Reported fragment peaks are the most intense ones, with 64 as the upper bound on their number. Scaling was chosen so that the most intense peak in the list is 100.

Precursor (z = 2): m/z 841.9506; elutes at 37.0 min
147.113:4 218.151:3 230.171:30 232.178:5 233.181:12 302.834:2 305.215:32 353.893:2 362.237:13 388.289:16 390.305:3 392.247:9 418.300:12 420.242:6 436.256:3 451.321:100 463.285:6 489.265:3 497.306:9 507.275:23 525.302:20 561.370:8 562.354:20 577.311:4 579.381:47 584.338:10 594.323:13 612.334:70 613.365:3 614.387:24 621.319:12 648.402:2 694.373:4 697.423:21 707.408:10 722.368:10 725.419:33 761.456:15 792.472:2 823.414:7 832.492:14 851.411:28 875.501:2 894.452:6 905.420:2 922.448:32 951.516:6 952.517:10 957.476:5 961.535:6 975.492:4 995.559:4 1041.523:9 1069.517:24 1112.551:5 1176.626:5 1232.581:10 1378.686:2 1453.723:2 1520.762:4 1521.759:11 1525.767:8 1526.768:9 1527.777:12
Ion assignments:
305.215  tag ion
392.247  b1
451.321  y1
489.265  b2-H2O
507.275  b2
614.387  y2
621.319  b3
694.373  a4
722.368  b4
761.456  y3
823.414  a5
832.492  y4
851.411  b5
894.452  a6
905.420  b6-NH3
922.448  b6
961.535  y5
1041.523  a7
1069.517  b7
1176.626  y7
1232.581  b8
Possible peptides:
  [+304.2071]-SDNTEAFYK[+304.2071] (confidence 0.99)
Monoisotopic mass: 1681.8808 Da
Matched intensity: 44%
Cleavages seen: 8 of 8
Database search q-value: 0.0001
Protein match: DnaJ homolog subfamily C member 3 (Dnajc3, Q91YW3)
Residues: 219-227
Protein's organism: Mus musculus
Observed mass: 1681.887 Da
Order not fixed by the main ion series: none

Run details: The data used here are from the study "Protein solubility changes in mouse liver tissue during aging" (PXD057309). Species sampled: Mus musculus. Sample conditions: run type: fraction series; material: liver; fraction: 31. Proteins were subjected to digestion with trypsin. Note that the data were acquired on Orbitrap Exploris 480 with HCD fragmentation.